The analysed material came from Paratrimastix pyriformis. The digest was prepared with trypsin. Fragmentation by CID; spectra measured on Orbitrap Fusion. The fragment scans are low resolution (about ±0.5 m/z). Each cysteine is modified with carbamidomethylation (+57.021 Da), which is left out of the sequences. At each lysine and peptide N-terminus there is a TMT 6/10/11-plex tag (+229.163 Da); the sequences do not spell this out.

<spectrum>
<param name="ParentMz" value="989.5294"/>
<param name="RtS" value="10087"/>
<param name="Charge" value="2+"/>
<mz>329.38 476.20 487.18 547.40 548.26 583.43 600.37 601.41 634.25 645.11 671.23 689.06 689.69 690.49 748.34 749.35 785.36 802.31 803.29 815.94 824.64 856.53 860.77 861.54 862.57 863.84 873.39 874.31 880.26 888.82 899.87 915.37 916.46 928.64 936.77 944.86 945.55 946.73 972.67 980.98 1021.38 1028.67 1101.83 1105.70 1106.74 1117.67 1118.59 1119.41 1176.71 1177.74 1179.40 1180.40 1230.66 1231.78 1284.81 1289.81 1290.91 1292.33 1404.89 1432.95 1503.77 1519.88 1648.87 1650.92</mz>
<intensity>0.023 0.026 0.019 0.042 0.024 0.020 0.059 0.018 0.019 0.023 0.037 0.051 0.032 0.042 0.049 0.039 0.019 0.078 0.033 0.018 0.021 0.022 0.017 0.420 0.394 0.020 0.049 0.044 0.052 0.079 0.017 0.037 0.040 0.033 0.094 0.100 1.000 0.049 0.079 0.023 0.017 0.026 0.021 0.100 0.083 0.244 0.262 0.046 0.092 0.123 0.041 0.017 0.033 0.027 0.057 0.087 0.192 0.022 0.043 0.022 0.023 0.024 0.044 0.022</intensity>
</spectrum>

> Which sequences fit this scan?
VFASNLPFALNDEQLA
Estimated confidence: confident

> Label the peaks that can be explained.
m/z 329.38: b1
m/z 476.20: b2
m/z 547.40: b3
m/z 671.23: y6-H2O
m/z 748.34: b5
m/z 785.36: y7-NH3
m/z 802.31: y7
m/z 803.29: y7 M+1
m/z 856.53: y8-NH3
m/z 861.54: b6
m/z 873.39: y8
m/z 1105.70: b8
m/z 1106.74: b8 M+1
m/z 1117.67: y10
m/z 1176.71: b9
m/z 1230.66: y11
m/z 1231.78: y11 M+1
m/z 1289.81: b10